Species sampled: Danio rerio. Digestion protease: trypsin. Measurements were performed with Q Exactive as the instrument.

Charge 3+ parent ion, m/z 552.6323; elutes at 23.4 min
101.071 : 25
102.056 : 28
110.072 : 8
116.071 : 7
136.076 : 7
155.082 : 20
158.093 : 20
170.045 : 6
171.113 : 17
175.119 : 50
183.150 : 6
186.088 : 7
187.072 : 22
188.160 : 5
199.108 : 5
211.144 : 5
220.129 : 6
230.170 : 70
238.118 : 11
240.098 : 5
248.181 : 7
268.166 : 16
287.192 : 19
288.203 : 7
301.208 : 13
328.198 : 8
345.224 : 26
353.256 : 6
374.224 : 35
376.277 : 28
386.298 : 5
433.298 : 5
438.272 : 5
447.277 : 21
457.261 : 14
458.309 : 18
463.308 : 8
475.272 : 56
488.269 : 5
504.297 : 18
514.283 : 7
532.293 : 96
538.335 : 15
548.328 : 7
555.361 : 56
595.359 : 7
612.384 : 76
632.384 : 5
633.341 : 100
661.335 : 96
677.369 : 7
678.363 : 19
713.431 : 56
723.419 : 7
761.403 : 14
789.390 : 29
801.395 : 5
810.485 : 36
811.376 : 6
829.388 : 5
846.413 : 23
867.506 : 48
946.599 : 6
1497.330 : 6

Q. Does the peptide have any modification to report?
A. Yes, report a TMT 6/10/11-plex tag on the N-terminus.

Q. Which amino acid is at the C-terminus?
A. Arginine, symbol R.

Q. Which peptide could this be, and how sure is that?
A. [+229.1629]-GSTGEQGPTGPLGLR (prob. 99%)

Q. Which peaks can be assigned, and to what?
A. [(101.07, "Q immonium"), (102.06, "E immonium"), (155.08, "int(GP)"), (158.09, "y1-17"), (171.11, "int(LG)"), (175.12, "y1"), (183.15, "int(PL-28)"), (186.09, "int(QG)"), (187.07, "int(GE)"), (199.11, "int(PT)"), (211.14, "int(PL)"), (230.17, "whole tag"), (268.17, "int(GPL)"), (287.19, "b1"), (288.20, "y2"), (328.20, "y3-17"), (345.22, "y3"), (374.22, "b2"), (447.28, "a3"), (457.26, "b3-18"), (458.31, "y4"), (475.27, "b3"), (504.30, "a4"), (514.28, "b4-18"), (532.29, "b4"), (538.34, "y5-17"), (555.36, "y5"), (595.36, "y6-17"), (612.38, "y6"), (633.34, "a5"), (661.34, "b5"), (713.43, "y7"), (761.40, "a6"), (789.39, "b6"), (810.49, "y8"), (829.39, "b7-17"), (846.41, "b7"), (867.51, "y9")]

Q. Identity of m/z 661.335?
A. The ion observed at m/z 661.335 is b5. It represents the first 5 residues (GSTGE), charge 1+.

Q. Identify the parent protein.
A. Collagen alpha-2(I) chain isoform X1 (col1a2, Q6IQX2), residues 372 to 386.

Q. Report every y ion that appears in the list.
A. y1, y2, y3, y4, y5, y6, y7, y8 and y9.

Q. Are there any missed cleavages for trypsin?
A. Count: 0.